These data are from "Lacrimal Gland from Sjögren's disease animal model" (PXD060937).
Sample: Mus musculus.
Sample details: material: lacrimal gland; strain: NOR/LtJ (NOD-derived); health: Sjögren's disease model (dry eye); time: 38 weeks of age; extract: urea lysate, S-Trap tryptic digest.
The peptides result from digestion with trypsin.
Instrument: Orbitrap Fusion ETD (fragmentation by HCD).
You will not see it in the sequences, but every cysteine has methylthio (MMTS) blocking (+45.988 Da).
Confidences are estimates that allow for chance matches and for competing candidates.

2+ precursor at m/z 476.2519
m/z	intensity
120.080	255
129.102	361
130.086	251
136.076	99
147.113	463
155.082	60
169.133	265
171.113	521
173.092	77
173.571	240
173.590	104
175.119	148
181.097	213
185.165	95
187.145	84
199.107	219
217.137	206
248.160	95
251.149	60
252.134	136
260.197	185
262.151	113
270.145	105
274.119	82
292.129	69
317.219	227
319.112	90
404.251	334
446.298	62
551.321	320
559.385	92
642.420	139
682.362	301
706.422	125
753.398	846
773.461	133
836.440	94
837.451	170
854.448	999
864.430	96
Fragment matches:
147.113 y_1 +K
260.197 y_2 +L
317.219 y_3 +G
404.251 y_4 +S
551.321 y_5 +F
682.362 y_6 +M
753.398 y_7 +A
854.448 y_8 +T
199.107 b_2 +PT
270.145 b_3 +A
129.102 y_1-H2O
130.086 y_1-NH3
836.440 y_8-H2O
181.097 b_2-H2O
252.134 b_3-H2O
171.113 a_2
155.082 internal-TA-H2O
173.092 internal-TA
274.119 internal-FSG-H2O
292.129 internal-FSG
120.080 imm F
Top candidate: PTAMFSGLK - 99%
PTMs: none
Molecular formula: C43H70N10O12S
Mass error: -0.3 ppm
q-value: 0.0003
Peptide ends: one end was not made by the enzyme
Residues the ladder does not order: none